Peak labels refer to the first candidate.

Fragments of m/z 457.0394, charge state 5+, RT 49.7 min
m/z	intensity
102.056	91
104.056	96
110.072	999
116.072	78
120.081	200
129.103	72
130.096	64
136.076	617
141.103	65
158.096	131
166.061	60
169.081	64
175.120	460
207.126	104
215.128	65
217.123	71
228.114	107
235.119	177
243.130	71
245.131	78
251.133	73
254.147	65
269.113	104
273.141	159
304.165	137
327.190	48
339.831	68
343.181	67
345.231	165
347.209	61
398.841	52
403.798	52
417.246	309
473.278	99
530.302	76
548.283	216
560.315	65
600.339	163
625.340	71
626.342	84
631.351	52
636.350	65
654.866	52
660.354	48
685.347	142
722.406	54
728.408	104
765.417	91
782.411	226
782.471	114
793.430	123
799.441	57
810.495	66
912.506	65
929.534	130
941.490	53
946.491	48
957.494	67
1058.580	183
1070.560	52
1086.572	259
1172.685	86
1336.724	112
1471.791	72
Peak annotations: y1 +R = 175.120; y2 +E = 304.165; y3 +I = 417.246; y4 +M = 548.283; y5 +H = 685.347; y5 2+ = 343.181; y6 +P = 782.411; b9 = 1086.572; b10 2+ +L = 600.339; b11 +H = 1336.724; y1-NH3 = 158.096; b4-NH3 2+ = 235.119; b5-NH3 = 625.340; b6-NH3 = 722.406; b7-NH3 = 793.430; b11-NH3 2+ = 660.354; a9 = 1058.580; Imm-E = 102.056; Imm-M = 104.056; Imm-H = 110.072; Imm-F = 120.081; Imm-Y = 136.076
What it could be: {"IRSERPAFELHYPHMIER": "99%"}
Modified residues: none
Mass error: +0.9 ppm
Share of listed intensity explained: 60%
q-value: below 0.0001
Protein: Cytochrome c oxidase subunit 1 (ctaD, Q79VD7)
Location: 537-554
Taxon: Corynebacterium glutamicum
Neutral mass: 2280.161 Da
Stretches of unproven order: I1-E9

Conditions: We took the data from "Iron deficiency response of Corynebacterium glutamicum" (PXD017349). The analysed material came from Corynebacterium glutamicum ATCC 13032. Sample conditions: strain: ATCC 13032; genotype: wild type; material: cells; medium: glucose minimal medium; time: late exponential phase; treatment: regular iron; dose: 36 µM iron. Proteins were proteolysed with trypsin. Instrument of acquisition: TripleTOF 6600.